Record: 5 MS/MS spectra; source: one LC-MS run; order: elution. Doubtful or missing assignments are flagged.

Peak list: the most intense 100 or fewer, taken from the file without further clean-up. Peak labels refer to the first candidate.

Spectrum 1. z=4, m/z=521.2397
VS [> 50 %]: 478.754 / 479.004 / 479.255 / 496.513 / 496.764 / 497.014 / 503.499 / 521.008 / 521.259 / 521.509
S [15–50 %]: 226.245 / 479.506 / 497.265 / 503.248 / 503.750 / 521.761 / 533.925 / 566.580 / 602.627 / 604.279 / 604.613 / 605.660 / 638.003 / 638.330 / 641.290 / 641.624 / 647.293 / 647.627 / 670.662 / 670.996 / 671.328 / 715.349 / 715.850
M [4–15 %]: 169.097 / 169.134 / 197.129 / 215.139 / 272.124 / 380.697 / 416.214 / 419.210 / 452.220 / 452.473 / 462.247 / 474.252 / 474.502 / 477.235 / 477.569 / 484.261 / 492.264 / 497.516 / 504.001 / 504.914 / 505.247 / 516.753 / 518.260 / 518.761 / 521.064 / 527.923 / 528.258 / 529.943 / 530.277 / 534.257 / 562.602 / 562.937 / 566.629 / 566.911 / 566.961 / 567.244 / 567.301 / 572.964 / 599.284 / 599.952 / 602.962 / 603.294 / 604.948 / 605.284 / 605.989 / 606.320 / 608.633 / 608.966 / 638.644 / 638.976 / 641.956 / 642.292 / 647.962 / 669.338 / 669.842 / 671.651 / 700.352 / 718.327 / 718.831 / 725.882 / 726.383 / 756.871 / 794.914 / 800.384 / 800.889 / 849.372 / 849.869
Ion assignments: 272.124 is b3 | 380.697 is y7 2+ | 416.214 is y8 2+ | 477.235 is y13 3+ | 477.569 is y13 3+ 13C | 566.580 is y15 3+ | 566.911 is y15 3+ 13C | 567.244 is y15 3+ 13C2 | 604.279 is y16 3+ | 604.613 is y16 3+ 13C | 604.948 is y16 3+ 13C2 | 605.284 is y16 3+ 13C3 | 647.293 is y17 3+ | 647.627 is y17 3+ 13C | 647.962 is y17 3+ 13C2 | 715.349 is y13 2+ | 715.850 is y13 2+ 13C | 756.871 is y14-H3PO4 2+ | 800.384 is y15-H3PO4 2+ | 800.889 is y15-H3PO4 2+ 13C | 849.372 is y15 2+ | 849.869 is y15 2+ 13C
ID: AAEIST(ph)PERTDAPKDESGK (0.80); alternatively AAEIS(ph)TPERTDAPKDESGK (0.05)

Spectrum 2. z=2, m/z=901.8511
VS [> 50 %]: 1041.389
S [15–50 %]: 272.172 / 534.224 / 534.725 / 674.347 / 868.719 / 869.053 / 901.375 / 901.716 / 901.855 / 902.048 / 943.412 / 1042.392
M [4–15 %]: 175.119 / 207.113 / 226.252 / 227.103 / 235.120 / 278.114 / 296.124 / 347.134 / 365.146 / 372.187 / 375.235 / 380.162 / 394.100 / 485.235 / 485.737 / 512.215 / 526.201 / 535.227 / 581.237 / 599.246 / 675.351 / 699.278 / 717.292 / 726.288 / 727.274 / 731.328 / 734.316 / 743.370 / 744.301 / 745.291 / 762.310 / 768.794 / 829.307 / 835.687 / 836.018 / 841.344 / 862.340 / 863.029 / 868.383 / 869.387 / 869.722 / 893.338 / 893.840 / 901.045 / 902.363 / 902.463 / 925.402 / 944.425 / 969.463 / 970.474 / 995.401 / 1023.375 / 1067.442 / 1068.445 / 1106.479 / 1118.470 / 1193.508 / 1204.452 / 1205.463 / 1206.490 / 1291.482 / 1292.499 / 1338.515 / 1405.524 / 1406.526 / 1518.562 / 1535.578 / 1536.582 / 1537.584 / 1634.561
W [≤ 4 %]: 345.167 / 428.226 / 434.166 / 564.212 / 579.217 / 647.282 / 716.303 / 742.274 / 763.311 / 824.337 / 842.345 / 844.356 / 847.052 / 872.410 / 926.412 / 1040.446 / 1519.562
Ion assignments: 175.119 is y1 | 207.113 is a2 | 272.172 is y2 | 278.114 is internal YN | 347.134 is internal SYN-H2O | 365.146 is internal SYN | 380.162 is b3-H2O | 428.226 is y4-H3PO4 | 512.215 is b4 | 526.201 is y4 | 581.237 is b5-H2O | 599.246 is b5 | 731.328 is y7-H3PO4 | 734.316 is a6 | 742.274 is y6 | 744.301 is b6-H2O | 762.310 is b6 | 763.311 is b6 13C | 829.307 is y7 | 841.344 is b7-H2O | 842.345 is b7-H2O 13C | 893.338 is p-NH3 2+ | 893.840 is p-NH3 2+ 13C | 901.855 is p 2+ | 902.363 is p 2+ 13C | 943.412 is y9-H3PO4 | 1023.375 is y9-H2O | 1041.389 is y9 | 1042.392 is y9 13C | 1106.479 is y10-H3PO4 | 1193.508 is y11-H3PO4 | 1204.452 is y10 | 1205.463 is y10 13C | 1291.482 is y11 | 1405.524 is y12 | 1406.526 is y12 13C
ID: FSYNSYPDSTDSS(ph)PR (0.85); alternatively FSYNSYPDSTDS(ph)SPR (0.10)
Modifications: phosphorylation on S13; Monoisotopic mass: 1801.6832 Da; Explained intensity: 42%

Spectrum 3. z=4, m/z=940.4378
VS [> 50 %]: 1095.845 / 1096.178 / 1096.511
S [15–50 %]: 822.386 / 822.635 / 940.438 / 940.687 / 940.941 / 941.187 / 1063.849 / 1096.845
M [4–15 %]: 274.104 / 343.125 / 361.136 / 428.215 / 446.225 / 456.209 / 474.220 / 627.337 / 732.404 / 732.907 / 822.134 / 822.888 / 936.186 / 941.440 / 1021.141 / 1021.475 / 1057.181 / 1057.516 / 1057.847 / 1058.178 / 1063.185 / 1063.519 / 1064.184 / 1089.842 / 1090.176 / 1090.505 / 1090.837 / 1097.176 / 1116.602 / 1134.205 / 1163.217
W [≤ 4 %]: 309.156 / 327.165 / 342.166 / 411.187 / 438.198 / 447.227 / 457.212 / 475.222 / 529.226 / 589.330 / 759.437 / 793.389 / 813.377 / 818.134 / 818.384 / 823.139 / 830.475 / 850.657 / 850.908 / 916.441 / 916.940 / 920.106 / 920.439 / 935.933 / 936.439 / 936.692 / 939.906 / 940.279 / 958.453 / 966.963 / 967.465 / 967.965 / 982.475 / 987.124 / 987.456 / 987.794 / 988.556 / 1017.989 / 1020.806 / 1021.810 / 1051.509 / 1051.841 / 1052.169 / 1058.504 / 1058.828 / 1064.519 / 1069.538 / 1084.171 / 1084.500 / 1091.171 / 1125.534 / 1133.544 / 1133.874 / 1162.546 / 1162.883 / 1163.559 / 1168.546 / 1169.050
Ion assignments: 274.104 is b3 | 309.156 is internal PQT-H2O | 327.165 is internal PQT | 343.125 is b4-H2O | 361.136 is b4 | 446.225 is a5 | 447.227 is a5 13C | 456.209 is b5-H2O | 457.212 is b5-H2O 13C | 474.220 is b5 | 475.222 is b5 13C | 529.226 is internal PQTSD | 589.330 is y5 | 627.337 is y12 2+ | 732.404 is y14 2+ | 732.907 is y14 2+ 13C | 759.437 is y7 | 830.475 is y8 | 850.908 is y16-NH3 2+ | 916.441 is y18 2+ | 916.940 is y18 2+ 13C | 935.933 is p-H2O 4+ | 936.186 is p-NH3 4+ | 936.439 is p-NH3 4+ 13C | 936.692 is p-NH3 4+ 13C2 | 940.438 is p 4+ | 940.687 is p 4+ 13C | 940.941 is p 4+ 13C2 | 941.187 is p 4+ 13C3 | 958.453 is y19-NH3 2+ | 966.963 is y19 2+ | 967.465 is y19 2+ 13C | 967.965 is y19 2+ 13C2 | 987.124 is y29 3+ | 987.456 is y29 3+ 13C | 987.794 is y29 3+ 13C2 | 1020.806 is y30 3+ | 1021.141 is y30 3+ 13C | 1021.475 is y30 3+ 13C2 | 1021.810 is y30 3+ 13C3 | 1095.845 is y32 3+ | 1096.178 is y32 3+ 13C | 1096.511 is y32 3+ 13C2 | 1096.845 is y32 3+ 13C3 | 1116.602 is y11 | 1133.544 is y33 3+ | 1133.874 is y33 3+ 13C | 1134.205 is y33 3+ 13C2 | 1162.546 is y34 3+ | 1162.883 is y34 3+ 13C | 1163.217 is y34 3+ 13C2 | 1163.559 is y34 3+ 13C3 | 1168.546 is y23 2+ | 1169.050 is y23 2+ 13C
ID: SGESLPQTSDLGNHSNTTTGGSS(ph)PLHQSAAGISLVDR (0.80); alternatively SGESLPQTSDLGNHSNTTTGGS(ph)SPLHQSAAGISLVDR (0.20)

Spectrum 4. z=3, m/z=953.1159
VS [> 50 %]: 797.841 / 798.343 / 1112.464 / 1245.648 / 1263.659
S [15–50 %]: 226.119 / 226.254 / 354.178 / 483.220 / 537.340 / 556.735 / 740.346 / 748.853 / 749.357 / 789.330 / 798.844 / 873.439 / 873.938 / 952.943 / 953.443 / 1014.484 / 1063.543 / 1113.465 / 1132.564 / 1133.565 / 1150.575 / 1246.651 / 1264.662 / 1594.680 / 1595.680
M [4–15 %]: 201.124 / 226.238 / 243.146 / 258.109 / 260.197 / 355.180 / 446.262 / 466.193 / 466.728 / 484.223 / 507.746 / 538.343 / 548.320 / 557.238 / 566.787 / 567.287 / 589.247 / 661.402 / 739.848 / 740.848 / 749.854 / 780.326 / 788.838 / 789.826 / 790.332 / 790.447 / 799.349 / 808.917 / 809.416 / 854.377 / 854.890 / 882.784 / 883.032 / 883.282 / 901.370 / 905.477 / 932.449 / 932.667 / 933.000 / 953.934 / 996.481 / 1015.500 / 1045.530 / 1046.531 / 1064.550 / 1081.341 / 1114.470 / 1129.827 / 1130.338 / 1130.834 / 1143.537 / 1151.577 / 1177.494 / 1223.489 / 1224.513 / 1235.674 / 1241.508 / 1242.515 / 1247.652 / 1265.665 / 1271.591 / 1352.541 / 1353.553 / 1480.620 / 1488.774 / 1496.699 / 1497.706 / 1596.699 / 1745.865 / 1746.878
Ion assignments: 201.124 is b2 | 226.119 is internal PQ | 258.109 is internal QE | 260.197 is y2 | 354.178 is internal PQQ | 355.180 is internal PQQ 13C | 446.262 is y4 | 483.220 is internal PQQE | 484.223 is internal PQQE 13C | 507.746 is y10-H3PO4 2+ | 548.320 is b5 | 556.735 is y10 2+ | 557.238 is y10 2+ 13C | 566.787 is b11-H2O 2+ | 567.287 is b11-H2O 2+ 13C | 661.402 is b6 | 748.853 is y14-H3PO4 2+ | 749.357 is y14-H3PO4 2+ 13C | 749.854 is y14-H3PO4 2+ 13C2 | 788.838 is y14-H2O 2+ | 789.330 is y14-NH3 2+ | 789.826 is y14-NH3 2+ 13C | 790.332 is y14-NH3 2+ 13C2 | 790.447 is b7 | 797.841 is y14 2+ | 798.343 is y14 2+ 13C | 798.844 is y14 2+ 13C2 | 799.349 is y14 2+ 13C3 | 808.917 is b15 2+ | 809.416 is b15 2+ 13C | 854.377 is y15 2+ | 873.439 is b16 2+ | 873.938 is b16 2+ 13C | 901.370 is y8 | 905.477 is b8 | 1014.484 is y10-H3PO4 | 1045.530 is b10-H2O | 1046.531 is b10-H2O 13C | 1063.543 is b10 | 1064.550 is b10 13C | 1112.464 is y10 | 1113.465 is y10 13C | 1114.470 is y10 13C2 | 1132.564 is b11-H2O | 1133.565 is b11-H2O 13C | 1143.537 is y11-H3PO4 | 1150.575 is b11 | 1151.577 is b11 13C | 1223.489 is y11-H2O | 1241.508 is y11 | 1242.515 is y11 13C | 1245.648 is b12-H2O | 1246.651 is b12-H2O 13C | 1247.652 is b12-H2O 13C2 | 1263.659 is b12 | 1264.662 is b12 13C | 1265.665 is b12 13C2 | 1271.591 is y12-H3PO4 | 1352.541 is y12-NH3 | 1353.553 is y12-NH3 13C | 1488.774 is b14 | 1496.699 is y14-H3PO4 | 1497.706 is y14-H3PO4 13C | 1594.680 is y14 | 1595.680 is y14 13C | 1745.865 is b16 | 1746.878 is b16 13C
ID: SLPLHIEDSASLPQQEPNSNS(ph)SGEIK (0.55); alternatively SLPLHIEDSASLPQQEPNSNSS(ph)GEIK (0.45)

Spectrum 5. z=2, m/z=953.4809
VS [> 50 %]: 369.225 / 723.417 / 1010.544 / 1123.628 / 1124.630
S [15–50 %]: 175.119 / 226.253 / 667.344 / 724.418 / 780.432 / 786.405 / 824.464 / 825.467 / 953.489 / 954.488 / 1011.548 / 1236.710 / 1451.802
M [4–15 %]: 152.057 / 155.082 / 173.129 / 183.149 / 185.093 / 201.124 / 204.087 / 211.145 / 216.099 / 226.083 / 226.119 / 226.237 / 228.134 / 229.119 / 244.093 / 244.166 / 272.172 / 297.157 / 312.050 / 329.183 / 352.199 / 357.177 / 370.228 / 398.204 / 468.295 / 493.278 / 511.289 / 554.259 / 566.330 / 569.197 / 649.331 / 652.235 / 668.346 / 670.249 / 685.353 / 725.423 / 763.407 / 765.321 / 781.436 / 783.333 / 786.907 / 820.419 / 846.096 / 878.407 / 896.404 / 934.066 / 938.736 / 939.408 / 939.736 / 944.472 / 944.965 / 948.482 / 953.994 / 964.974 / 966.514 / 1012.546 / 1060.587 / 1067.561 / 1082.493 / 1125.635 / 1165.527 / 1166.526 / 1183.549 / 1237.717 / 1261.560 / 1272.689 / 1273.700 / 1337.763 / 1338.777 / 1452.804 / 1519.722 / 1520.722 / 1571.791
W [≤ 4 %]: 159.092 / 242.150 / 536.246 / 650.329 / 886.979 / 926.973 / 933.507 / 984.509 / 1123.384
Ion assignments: 159.092 is Imm-W | 175.119 is y1 | 216.099 is internal NT | 228.134 is internal LN | 244.093 is b3-H3PO4 | 272.172 is y2 | 329.183 is internal LNT | 352.199 is y3-NH3 | 357.177 is b4-H3PO4 | 369.225 is y3 | 370.228 is y3 13C | 468.295 is y4 | 569.197 is b5 | 652.235 is b6-H2O | 670.249 is b6 | 685.353 is b7-H3PO4 | 723.417 is y7 | 724.418 is y7 13C | 725.423 is y7 13C2 | 765.321 is b7-H2O | 783.333 is b7 | 824.464 is y8 | 825.467 is y8 13C | 878.407 is b8-H2O | 944.472 is p-H2O 2+ | 944.965 is p-H2O 2+ 13C | 984.509 is b9-H3PO4 | 1010.544 is y9 | 1011.548 is y9 13C | 1012.546 is y9 13C2 | 1082.493 is b9 | 1123.628 is y10 | 1124.630 is y10 13C | 1125.635 is y10 13C2 | 1165.527 is b10-H2O | 1166.526 is b10-NH3 | 1183.549 is b10 | 1236.710 is y11 | 1237.717 is y11 13C | 1337.763 is y12 | 1338.777 is y12 13C | 1451.802 is y13 | 1452.804 is y13 13C | 1519.722 is b14-H2O | 1520.722 is b14-H2O 13C
ID: SSS(ph)LNTIIWTPASVPPR (0.40); alternatively S(ph)SSLNTIIWTPASVPPR (0.35); alternatively SS(ph)SLNTIIWTPASVPPR (0.25)

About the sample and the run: Sample source (organism): Arabidopsis thaliana. Conditions of this sample: strain: Col-0; genotype: wild type; material: shoot; treatment: abscisic acid (ABA); dose: 50 µM; time: 90 min; extract: phosphopeptide enrichment (HAMMOC). For digestion, trypsin was used. Instrument: Q Exactive; fragmentation: HCD.